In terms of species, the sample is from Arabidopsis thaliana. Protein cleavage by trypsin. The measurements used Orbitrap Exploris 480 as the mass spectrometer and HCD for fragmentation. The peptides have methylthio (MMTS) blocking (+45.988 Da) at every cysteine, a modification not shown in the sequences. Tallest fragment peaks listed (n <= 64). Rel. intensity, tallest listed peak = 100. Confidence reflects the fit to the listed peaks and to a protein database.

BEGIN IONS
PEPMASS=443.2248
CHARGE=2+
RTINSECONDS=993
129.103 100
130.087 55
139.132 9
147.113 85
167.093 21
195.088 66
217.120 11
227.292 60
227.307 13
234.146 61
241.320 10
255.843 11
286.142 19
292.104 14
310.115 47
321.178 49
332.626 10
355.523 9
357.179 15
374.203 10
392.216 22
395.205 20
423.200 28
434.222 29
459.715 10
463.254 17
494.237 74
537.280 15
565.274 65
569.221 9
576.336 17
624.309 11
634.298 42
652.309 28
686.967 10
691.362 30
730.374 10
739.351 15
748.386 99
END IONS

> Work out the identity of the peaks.
y1-H2O+ 129.10 | y1-NH3+ 130.09 | y1+ 147.11 | a2+ 167.09 | b2+ 195.09 | y2-NH3+ 217.12 | y2+ 234.15 | int(GDI) 286.14 | b3-H2O+ 292.10 | b3+ 310.12 | y3+ 321.18 | int(GDIA) 357.18 | y4-H2O+ 374.20 | y4+ 392.22 | a4+ 395.21 | b4+ 423.20 | p-H2O++ 434.22 | y5+ 463.25 | b5+ 494.24 | a6+ 537.28 | b6+ 565.27 | y6+ 576.34 | a7+ 624.31 | b7-H2O+ 634.30 | b7+ 652.31 | y7+ 691.36 | y8-H2O+ 730.37 | y8+ 748.39

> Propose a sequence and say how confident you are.
- HGDIAASSK	confident

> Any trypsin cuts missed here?
There are none.